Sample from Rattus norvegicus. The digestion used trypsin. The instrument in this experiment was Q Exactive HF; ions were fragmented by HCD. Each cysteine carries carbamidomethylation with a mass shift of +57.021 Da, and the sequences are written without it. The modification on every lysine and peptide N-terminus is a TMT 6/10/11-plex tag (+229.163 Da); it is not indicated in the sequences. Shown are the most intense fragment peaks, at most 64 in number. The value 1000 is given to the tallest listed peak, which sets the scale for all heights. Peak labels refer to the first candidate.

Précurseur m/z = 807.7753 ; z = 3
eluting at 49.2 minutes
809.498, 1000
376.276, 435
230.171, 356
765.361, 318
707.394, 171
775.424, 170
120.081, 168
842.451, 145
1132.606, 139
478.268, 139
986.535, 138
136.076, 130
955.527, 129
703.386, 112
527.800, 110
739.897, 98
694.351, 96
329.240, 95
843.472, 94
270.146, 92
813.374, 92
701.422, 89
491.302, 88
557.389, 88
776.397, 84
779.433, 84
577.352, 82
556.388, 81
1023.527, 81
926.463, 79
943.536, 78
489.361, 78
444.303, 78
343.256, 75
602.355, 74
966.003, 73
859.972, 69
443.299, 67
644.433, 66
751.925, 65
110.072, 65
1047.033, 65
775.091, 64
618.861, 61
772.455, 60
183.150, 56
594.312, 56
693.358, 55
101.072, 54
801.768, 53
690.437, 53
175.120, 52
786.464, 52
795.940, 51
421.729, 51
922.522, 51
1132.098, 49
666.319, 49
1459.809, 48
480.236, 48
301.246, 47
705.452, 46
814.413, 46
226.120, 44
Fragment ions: -
Putative peptide: not identified
Measured neutral mass: 2420.304 Da